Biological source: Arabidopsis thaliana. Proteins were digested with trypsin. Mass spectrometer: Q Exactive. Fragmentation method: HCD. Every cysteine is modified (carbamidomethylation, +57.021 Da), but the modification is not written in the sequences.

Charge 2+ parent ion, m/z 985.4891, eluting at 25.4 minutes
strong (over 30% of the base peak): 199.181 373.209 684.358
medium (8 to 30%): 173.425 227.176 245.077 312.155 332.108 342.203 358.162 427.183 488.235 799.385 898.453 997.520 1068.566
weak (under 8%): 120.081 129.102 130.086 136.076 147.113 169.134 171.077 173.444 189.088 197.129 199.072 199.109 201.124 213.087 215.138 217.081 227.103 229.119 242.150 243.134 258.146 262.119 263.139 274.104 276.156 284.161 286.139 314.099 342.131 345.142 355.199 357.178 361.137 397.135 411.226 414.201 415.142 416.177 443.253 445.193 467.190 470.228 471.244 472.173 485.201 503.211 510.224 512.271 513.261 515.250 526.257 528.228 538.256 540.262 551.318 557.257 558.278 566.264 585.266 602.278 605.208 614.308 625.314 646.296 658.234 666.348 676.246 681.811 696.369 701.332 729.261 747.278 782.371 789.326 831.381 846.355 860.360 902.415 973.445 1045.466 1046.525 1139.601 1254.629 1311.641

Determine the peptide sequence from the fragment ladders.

From precursor m/z 985.4891 and charge 2+, the neutral mass comes to 1968.964 Da.

y ions in order from the C-terminus, measured from water plus a proton (19.018):
y1 147.113: +128.095 = K
y2 276.156: +129.043 = E
y3 373.209: +97.053 = P
y4 488.235: +115.026 = D
y6 684.358: +196.123 = a mass that would fit P + V
y7 799.385: +115.027 = D
y8 898.453: +99.068 = V
y9 997.520: +99.067 = V
y10 1068.566: +71.046 = A
y11 1139.601: +71.035 = A
y12 1254.629: +115.028 = D
y13 1311.641: +57.012 = G
Taking the last y ion from MH+ leaves 658.33 = unidentified residues

Beginning at a proton (1.007), read the b ions from the N-terminus:
b2 227.176: +226.169 = a mass that would fit L/I + L/I
b3 342.203: +115.027 = D
b4 471.244: +129.041 = E
b5 558.278: +87.034 = S
b? 831.381: +273.103 = a mass that would fit C(+57.02) + L/I, or S + W
b? 902.415: +71.034 = A
b? 973.445: +71.030 = A

Joining the ladders at b 558.278 and y 1311.641: 101.06 = T

What the steps support is [226.169 Da]DESTGDAAVVD[196.123 Da]DPEK; they leave the rest open.

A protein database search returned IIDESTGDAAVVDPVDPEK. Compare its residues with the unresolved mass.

Gap 226.169 -> II (226.168)
Gap 196.123 -> PV (196.121)
The whole peptide comes to 1968.953 Da, against 1968.964 measured.

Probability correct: 0.99
Interpreted peaks: 129.102 [y1-H2O]; 130.086 [y1-NH3]; 147.113 [y1]; 169.134 [PV-CO internal]; 171.077 [ST-H2O internal]; 189.088 [ST internal]; 197.129 [PV internal]; 199.072 [ES-H2O internal]; 199.109 [PE-CO internal]; 199.181 [a2]; 201.124 [ID-CO internal]; 213.087 [DP internal]; 217.081 [ES internal]; 227.103 [PE internal]; 227.176 [b2]; 229.119 [ID internal]; 242.150 [AAV internal]; 245.077 [DE internal]; 258.146 [y2-H2O]; 274.104 [TGD internal]; 276.156 [y2]; 312.155 [VDP internal]; 314.099 [DES-H2O internal]; 332.108 [DES internal]; 342.131 [DPE internal]; 342.203 [b3]; 345.142 [TGDA internal]; 355.199 [y3-H2O]; 357.178 [DAAV internal]; 358.162 [IDE internal]; 361.137 [STGD internal]; 373.209 [y3]; 411.226 [VVDP internal]; 427.183 [DPVD internal]; 443.253 [a4]; 445.193 [IDES internal]; 470.228 [y4-H2O]; 471.244 [b4]; 488.235 [y4]; 538.256 [PVDPE internal]; 540.262 [b5-H2O]; 558.278 [b5]; 666.348 [y6-H2O]; 684.358 [y6]; 799.385 [y7]; 831.381 [b8]; 898.453 [y8]; 902.415 [b9]; 973.445 [b10]; 997.520 [y9]; 1068.566 [y10]; 1139.601 [y11]; 1254.629 [y12]; 1311.641 [y13]